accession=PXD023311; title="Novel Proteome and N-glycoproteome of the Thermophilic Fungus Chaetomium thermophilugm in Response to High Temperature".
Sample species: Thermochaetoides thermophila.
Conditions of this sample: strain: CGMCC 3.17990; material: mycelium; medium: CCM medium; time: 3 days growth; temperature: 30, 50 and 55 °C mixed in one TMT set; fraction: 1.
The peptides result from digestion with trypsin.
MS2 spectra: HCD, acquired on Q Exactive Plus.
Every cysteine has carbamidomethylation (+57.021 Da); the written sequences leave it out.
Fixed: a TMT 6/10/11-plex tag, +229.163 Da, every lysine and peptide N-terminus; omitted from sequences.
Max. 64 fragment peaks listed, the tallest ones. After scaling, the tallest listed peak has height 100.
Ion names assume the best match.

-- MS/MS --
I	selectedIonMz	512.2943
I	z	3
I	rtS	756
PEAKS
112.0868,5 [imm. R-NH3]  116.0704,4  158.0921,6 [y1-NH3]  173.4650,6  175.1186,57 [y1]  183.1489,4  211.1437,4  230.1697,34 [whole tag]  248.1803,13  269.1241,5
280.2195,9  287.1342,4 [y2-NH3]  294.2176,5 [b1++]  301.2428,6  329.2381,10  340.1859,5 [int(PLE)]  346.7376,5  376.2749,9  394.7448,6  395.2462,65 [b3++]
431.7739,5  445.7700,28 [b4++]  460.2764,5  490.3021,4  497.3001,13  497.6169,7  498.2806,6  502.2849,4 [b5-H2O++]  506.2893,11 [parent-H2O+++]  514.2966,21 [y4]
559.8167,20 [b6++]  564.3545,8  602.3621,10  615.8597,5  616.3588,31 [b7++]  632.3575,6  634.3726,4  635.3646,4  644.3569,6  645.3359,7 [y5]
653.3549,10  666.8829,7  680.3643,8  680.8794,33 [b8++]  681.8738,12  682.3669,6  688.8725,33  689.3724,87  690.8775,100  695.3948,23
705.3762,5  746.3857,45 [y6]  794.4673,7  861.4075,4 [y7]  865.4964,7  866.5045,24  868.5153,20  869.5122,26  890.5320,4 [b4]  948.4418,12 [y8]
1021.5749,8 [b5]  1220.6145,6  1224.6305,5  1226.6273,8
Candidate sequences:
1. KSDTMPLER (99%)
PTMs: only the fixed ones
Elemental formula: C60[13C]8H117N15[15N]2O20S
Calculated monoisotopic mass: 1533.8591 Da
Error: +1.3 ppm
Cleavages seen: 8 of 8
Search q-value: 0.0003
Organism: Chaetomium thermophilum
Neutral mass: 1533.861 Da
Order not fixed by the main ion series: none